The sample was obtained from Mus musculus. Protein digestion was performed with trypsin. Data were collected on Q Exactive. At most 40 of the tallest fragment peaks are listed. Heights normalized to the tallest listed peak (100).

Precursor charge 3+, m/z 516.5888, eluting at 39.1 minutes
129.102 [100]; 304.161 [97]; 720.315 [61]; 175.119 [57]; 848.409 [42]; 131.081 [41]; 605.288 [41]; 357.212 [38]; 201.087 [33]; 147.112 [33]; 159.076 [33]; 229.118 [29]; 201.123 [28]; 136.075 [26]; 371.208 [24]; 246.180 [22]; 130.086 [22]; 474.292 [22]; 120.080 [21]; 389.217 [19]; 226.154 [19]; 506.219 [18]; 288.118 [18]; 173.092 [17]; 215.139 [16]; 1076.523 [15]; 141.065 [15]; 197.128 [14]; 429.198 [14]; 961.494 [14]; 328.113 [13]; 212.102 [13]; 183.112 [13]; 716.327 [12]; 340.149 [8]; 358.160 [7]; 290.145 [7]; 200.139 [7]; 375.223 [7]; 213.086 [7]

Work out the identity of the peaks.
131.081: a2
141.065: b2-18
159.076: b2
173.092: internal AE-28
175.119: y1
201.087: internal AE
201.123: internal LD-28
212.102: b3-18
229.118: internal LD
288.118: internal SAE
304.161: y2
340.149: internal ELD-18
357.212: internal DIK
358.160: internal ELD
429.198: internal AELD
506.219: y4
605.288: y5
720.315: y6
848.409: y7
961.494: y8
1076.523: y9

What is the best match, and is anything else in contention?
ASAELDIKDVSDER
Conf.: 0.99

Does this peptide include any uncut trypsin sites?
n = 1; after K8.

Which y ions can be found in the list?
y1, y2, y4, y5, y6, y7, y8 and y9.

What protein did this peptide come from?
Microtubule-associated protein 1B (Map1b, P14873), residues 1232 to 1245.